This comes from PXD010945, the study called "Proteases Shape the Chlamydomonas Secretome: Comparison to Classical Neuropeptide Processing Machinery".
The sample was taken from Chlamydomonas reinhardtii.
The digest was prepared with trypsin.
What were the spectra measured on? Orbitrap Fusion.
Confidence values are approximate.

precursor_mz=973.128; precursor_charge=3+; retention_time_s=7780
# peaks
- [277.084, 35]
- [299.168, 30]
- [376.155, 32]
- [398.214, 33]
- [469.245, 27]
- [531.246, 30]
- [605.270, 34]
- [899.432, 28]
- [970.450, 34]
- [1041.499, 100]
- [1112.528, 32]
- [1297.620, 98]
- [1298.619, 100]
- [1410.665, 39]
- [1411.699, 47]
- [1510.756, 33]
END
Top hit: QGLGDADFSAVM[Oxidation]EAVLGQAAAEATEAHNK
Match probability: 0.90
PTMs: oxidation on M12 | Monoisotopic mass: 2916.3560 Da | Explained intensity: 75% | Protein match: 2-hydroxy-3-oxopropionate reductase (CHLRE_06g278148v5, A0A2K3DP15) | Location: 355-383 | Species: Chlamydomonas reinhardtii | Precursor neutral mass: 2916.362 Da | Order taken from the database: Q1-L3, G4-L16, G17-Q18, E22-E25, H27-K29
Peak annotations:
m/z 1298.619: y13 M+1
m/z 1041.499: y10
m/z 1297.620: y13
m/z 277.084: M[Oxidation]E internal
m/z 970.450: y9
m/z 398.214: y3
m/z 1112.528: y11
m/z 376.155: VM[Oxidation]E internal
m/z 299.168: b3
m/z 899.432: y8
m/z 469.245: y4